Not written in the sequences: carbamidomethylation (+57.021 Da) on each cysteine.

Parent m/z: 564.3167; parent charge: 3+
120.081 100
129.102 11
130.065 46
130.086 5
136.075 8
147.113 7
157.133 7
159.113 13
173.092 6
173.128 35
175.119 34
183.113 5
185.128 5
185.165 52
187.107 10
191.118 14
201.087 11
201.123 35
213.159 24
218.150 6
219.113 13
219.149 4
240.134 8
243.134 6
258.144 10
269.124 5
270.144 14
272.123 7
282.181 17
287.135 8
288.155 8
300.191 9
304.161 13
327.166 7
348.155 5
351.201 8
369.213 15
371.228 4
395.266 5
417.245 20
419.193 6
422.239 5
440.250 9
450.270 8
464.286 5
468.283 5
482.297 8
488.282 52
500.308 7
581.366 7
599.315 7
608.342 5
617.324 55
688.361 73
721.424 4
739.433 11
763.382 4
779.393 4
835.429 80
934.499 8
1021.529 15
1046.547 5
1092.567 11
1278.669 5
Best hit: IVSLSVASVFAEAIER
ID confidence: 99%
Not ruled out: nothing close
Bonds covered: 14 of 15; Species: Acetivibrio thermocellus; Measured neutral mass: 1689.928 Da; Residues the ladder does not order: I1-V2
Explained peaks: Imm-F = 120.081 | AI-CO internal = 157.133 | VS-CO internal = 159.113 | AE-CO internal = 173.092 | SL-CO internal = 173.128 | y1 = 175.119 | SL-H2O internal = 183.113 | AI internal = 185.128 | a2 = 185.165 | VS internal = 187.107 | FA-CO internal = 191.118 | AE internal = 201.087 | SL internal = 201.123 | b2 = 213.159 | FA internal = 219.113 | SVA-H2O internal = 240.134 | IE internal = 243.134 | SVA internal = 258.144 | SLS-H2O internal = 270.144 | AEA internal = 272.123 | b3-H2O = 282.181 | y2-NH3 = 287.135 | SLS internal = 288.155 | b3 = 300.191 | y2 = 304.161 | FAE internal = 348.155 | LSVA internal = 371.228 | b4-H2O = 395.266 | y3 = 417.245 | FAEA internal = 419.193 | b5-H2O = 482.297 | y4 = 488.282 | b5 = 500.308 | b6-H2O = 581.366 | y5-H2O = 599.315 | y5 = 617.324 | y6 = 688.361 | b8-H2O = 739.433 | y7 = 835.429 | y8 = 934.499 | y9 = 1021.529 | y10 = 1092.567 | y12 = 1278.669

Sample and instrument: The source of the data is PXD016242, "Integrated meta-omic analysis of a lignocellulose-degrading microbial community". Experimental condition: organism: SEM1b microbial consortium (Ruminiclostridium thermocellum, Coprothermobacter proteolyticus, Methanothermobacter thermautotrophicus and others); material: cells from culture; medium: spruce cellulose medium; time: 13 h. Digestion: trypsin. Mass spectrometer Q Exactive, fragmentation HCD.